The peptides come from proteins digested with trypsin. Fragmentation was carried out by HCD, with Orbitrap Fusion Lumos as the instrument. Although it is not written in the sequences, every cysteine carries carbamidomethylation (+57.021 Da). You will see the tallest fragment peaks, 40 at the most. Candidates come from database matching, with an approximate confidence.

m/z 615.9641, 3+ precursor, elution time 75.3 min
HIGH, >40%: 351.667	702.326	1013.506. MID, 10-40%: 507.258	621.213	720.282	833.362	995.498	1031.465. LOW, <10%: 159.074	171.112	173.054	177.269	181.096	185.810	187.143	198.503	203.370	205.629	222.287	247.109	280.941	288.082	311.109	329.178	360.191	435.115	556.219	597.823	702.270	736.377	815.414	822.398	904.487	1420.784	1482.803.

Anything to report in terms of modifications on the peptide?
Yes. The peptide carries the following: oxidation on M6.

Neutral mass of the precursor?
Subtract 1.00728 from the m/z and multiply the result by 3: 1844.870 Da.

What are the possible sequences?
DGDSVM(+15.99)VLPTIPEEEAK
ID confidence: almost certain
Alternative assignments: none close

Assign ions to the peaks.
702.326 -> y(6) | 351.667 -> y(6)^2 | 815.414 -> y(7) | 1013.506 -> y(9) | 507.258 -> y(9)^2 | 736.377 -> y(13)^2 | 173.054 -> b(2) | 288.082 -> b(3) | 621.213 -> b(6) | 720.282 -> b(7) | 833.362 -> b(8) | 1031.465 -> b(10) | 329.178 -> y(3)-18 | 995.498 -> y(9)-18 | 702.270 -> b(7)-18 | 247.109 -> int(VM(+15.99)) | 360.191 -> int(M(+15.99)VL) | 556.219 -> int(PEEEA)

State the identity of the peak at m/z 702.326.
At m/z 702.326 the ion is y(6), which denotes the last 6 residues (PEEEAK), charge 1+.

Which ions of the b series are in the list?
b2, b3, b6, b7, b8 and b10.

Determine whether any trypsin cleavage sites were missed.
The peptide contains none.